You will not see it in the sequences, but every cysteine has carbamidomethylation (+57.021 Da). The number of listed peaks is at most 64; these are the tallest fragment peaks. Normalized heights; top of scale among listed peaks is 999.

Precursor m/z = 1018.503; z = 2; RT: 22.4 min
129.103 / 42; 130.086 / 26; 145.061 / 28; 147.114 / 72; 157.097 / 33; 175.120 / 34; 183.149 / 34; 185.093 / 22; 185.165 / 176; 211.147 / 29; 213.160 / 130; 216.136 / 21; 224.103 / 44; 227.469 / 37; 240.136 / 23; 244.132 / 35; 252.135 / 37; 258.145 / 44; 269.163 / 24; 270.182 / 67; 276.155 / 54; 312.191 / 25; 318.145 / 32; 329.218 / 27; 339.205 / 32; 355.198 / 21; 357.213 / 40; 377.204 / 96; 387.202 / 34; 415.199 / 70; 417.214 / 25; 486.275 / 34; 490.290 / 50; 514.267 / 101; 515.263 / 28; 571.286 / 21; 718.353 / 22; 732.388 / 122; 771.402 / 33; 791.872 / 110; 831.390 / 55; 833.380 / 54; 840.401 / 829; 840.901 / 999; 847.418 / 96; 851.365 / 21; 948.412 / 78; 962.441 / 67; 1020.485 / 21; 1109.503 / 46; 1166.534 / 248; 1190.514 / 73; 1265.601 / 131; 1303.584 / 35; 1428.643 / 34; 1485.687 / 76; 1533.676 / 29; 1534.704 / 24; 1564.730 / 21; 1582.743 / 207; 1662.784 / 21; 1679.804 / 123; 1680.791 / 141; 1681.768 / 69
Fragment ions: 147.114 is y1, 276.155 is y2, 377.204 is y3, 490.290 is y4, 732.388 is y7, 847.418 is y8, 962.441 is y9, 1109.503 is y10, 1166.534 is y11, 1265.601 is y12, 1485.687 is y14, 1582.743 is y15, 791.872 is y15++, 1679.804 is y16, 840.401 is y16++, 213.160 is b2, 270.182 is b3, 357.213 is b4, 771.402 is b8, 129.103 is y1-H2O, 130.086 is y1-NH3, 258.145 is y2-H2O, 1564.730 is y15-H2O, 1662.784 is y16-NH3, 831.390 is y16-H2O++, 339.205 is b4-H2O, 185.165 is a2, 329.218 is a4, 145.061 is GS internal, 157.097 is VG internal, 185.093 is SP internal, 252.135 is PPG internal, 318.145 is PGY internal, 415.199 is PPGY internal, 417.214 is PGYV internal, 514.267 is PPGYV internal, 571.286 is PPGYVG internal, 840.901 is y16++ iso1
Best candidate: LVGSPPGYVGFDDGGQLTEK [99%]
Calculated monoisotopic mass: 2034.9898 Da; Matched intensity: 81%; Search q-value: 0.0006; Stretches of unproven order: L1-V2, G7-Y8, G14-Q16

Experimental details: Protein cleavage by trypsin. These are HCD spectra acquired on Q Exactive HF.